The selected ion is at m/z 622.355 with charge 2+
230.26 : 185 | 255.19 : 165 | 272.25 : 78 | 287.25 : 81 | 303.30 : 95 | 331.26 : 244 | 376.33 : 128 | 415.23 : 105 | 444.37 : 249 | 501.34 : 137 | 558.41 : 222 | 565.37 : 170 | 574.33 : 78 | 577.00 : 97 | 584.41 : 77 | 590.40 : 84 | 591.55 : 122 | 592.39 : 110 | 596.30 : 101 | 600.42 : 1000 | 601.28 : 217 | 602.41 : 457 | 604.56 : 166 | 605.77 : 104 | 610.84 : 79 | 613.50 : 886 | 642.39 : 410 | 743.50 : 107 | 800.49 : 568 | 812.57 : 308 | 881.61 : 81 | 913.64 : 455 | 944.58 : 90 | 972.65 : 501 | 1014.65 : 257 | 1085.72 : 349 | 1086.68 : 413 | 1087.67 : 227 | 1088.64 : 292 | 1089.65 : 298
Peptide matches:
#1 [TMT6plex]-TLGTPLC[Carbamidomethyl]PR: 99%
Formula: C51[13C]4H95N14[15N]O15S
Calculated mass: 1242.6957 Da
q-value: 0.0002
From protein: WD repeat-containing protein 20 (WDR20, Q8TBZ3)
Protein's organism: Homo sapiens
Peak identities: 255.19 -> y2-NH3, 272.25 -> y2, 303.30 -> a1, 331.26 -> b1, 415.23 -> y3-NH3, 444.37 -> b2, 501.34 -> b3, 574.33 -> a4, 584.41 -> b4-H2O, 602.41 -> b4, 613.50 -> precursor-H2O^2, 642.39 -> y5, 743.50 -> y6, 800.49 -> y7, 812.57 -> b6, 913.64 -> y8, 944.58 -> a7, 972.65 -> b7

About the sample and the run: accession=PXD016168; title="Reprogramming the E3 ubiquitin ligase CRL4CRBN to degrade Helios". Source species: Homo sapiens. Recorded for this sample: run type: fraction series; strain: Jurkat; material: cells; health: T-cell acute lymphoblastic leukemia cell line; time: 4 hours; tmt channels: vehicle (DMSO) x3, ALV1 1 µM, ALV2 1 µM; fraction: 20. Proteins were proteolysed with trypsin. MS2 spectra: CID, acquired on Orbitrap Fusion Lumos. Fragment m/z values are accurate only to about 0.5.